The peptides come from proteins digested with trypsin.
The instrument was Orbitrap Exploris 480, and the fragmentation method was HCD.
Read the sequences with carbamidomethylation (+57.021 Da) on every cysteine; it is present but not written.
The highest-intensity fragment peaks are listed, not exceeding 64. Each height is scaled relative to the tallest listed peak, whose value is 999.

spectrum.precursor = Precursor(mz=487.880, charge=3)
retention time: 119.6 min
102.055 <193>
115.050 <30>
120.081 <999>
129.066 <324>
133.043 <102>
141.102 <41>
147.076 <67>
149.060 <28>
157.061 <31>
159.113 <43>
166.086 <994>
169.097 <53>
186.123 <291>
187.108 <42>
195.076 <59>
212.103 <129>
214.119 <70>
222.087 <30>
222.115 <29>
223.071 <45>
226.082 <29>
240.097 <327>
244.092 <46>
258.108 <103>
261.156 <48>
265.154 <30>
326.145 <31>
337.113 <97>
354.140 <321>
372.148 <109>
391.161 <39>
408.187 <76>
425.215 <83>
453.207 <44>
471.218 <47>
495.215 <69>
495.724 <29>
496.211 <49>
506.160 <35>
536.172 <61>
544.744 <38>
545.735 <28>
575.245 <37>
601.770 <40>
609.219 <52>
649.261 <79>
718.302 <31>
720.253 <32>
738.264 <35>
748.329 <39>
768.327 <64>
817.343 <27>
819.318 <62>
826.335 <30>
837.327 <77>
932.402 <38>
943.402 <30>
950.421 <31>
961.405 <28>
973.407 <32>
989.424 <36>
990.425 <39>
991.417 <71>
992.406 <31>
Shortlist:
* EQNVGGEVLCSVF with an aluminium ion in place of three protons (+23.958 Da); the site is not settled, probability 90%
Observed mass: 1460.618 Da
Ion assignments:
| m/z | ion |
|---|---|
| 102.055 | a1 |
| 115.050 | GG internal |
| 120.081 | immonium F |
| 133.043 | immonium C(cam) |
| 159.113 | SV-28 internal |
| 166.086 | y1 |
| 169.097 | SV-18 internal |
| 186.123 | NV-28 internal |
| 187.108 | SV internal |
| 214.119 | NV internal |
| 240.097 | b2-18 |
| 258.108 | b2 |
| 265.154 | y2 |
| 354.140 | b3-18 |
| 372.148 | b3 |
| 453.207 | b4-18 |
| 471.218 | b4 |
| 720.253 | b7-18 |
| 738.264 | b7 |
| 819.318 | b8-18 |
| 837.327 | b8 |
| 932.402 | b9-18 |
| 950.421 | b9 |
| 973.407 | y9-18 |
| 991.417 | y9 |